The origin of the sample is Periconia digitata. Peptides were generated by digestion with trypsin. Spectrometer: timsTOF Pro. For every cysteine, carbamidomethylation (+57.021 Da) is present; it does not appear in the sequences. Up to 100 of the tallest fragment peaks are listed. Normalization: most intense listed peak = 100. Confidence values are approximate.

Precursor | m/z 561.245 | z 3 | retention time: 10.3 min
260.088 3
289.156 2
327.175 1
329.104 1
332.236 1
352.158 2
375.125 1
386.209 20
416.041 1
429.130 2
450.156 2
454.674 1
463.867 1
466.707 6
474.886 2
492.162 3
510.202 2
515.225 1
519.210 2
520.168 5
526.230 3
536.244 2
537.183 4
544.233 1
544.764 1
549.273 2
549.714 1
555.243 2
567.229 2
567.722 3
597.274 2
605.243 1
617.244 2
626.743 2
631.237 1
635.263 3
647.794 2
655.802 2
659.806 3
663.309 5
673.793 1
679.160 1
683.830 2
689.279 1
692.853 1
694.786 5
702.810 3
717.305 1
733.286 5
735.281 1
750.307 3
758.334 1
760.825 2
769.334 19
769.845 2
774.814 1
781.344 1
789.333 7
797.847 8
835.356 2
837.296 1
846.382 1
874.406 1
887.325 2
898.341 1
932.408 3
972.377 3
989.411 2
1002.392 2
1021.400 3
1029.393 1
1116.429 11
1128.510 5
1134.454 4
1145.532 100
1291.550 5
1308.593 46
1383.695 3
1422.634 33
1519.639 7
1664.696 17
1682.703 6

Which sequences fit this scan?
SGDNYGRPGDNYPGGR
ID confidence: 0.99

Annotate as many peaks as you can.
260.088 [b3], 289.156 [y3], 386.209 [y4], 450.156 [int(GDNY)], 466.707 [y9++], 474.886 [y13+++], 510.202 [b10++], 520.168 [b5-NH3], 536.244 [y10-NH3++], 537.183 [b5], 544.764 [y10++], 549.273 [y5], 555.243 [parent-H2O+++], 567.229 [b11++], 663.309 [y6], 702.810 [y13-H2O++], 733.286 [b7-NH3], 750.307 [b7], 760.825 [y14-NH3++], 769.334 [y14++], 789.333 [y15-NH3++], 797.847 [y15++], 835.356 [y8], 932.408 [y9], 1002.392 [b10-NH3], 1116.429 [b11-NH3], 1128.510 [y11-NH3], 1145.532 [y11], 1291.550 [y12-NH3], 1308.593 [y12], 1422.634 [y13], 1519.639 [y14-H2O]